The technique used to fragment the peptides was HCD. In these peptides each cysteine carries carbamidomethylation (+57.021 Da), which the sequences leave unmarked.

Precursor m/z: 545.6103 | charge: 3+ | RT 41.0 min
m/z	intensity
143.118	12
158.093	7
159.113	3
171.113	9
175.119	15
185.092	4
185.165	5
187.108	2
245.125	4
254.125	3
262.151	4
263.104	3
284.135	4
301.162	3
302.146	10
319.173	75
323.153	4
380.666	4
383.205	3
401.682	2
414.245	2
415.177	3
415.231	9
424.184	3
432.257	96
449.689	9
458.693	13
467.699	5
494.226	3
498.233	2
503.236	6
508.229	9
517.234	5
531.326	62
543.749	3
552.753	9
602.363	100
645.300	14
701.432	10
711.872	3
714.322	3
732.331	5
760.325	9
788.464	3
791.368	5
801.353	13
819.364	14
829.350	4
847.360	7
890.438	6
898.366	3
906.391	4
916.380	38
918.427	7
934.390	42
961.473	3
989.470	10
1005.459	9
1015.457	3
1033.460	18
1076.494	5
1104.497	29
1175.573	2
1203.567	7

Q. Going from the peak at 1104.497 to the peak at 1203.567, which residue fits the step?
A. Observed difference: 99.070. Matching residue: valine (V). Residue mass: 99.068.

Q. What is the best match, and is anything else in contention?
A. DPERFDSSVAVLGSR, probability 0.99

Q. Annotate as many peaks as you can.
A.
y6 602.363
y4 432.257
y3 319.173
y5 531.326
b8 934.390
b8-H2O 916.380
b10 1104.497
b9 1033.460
y1 175.119
b5 645.300
a7 819.364
b8-H2O(2+) 458.693
int VA-CO 143.118
y3-NH3 302.146
y7 701.432
int VA 171.113
b6 760.325
b9-H2O(2+) 508.229
a9 1005.459
b10(2+) 552.753
y4-NH3 415.231
b11 1203.567
y1-NH3 158.093
b7 847.360
b8(2+) 467.699
b9(2+) 517.234
a6 732.331
b7-H2O 829.350
y2-NH3 245.125
y2 262.151
b5(2+) 323.153
b6(2+) 380.666
a2 185.092
a8 906.391
b7-H2O(2+) 415.177
y3-H2O 301.162
int PER 383.205
b7(2+) 424.184
y8 788.464
b10-H2O(2+) 543.749
y13(2+) 711.872
int SV-CO 159.113
b9-H2O 1015.457
int FD 263.104
b4 498.233
a11 1175.573
y4-H2O 414.245
int SV 187.108

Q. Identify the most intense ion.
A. The signal at m/z 602.363 corresponds to y6, namely the last 6 residues (AVLGSR), charge 1+.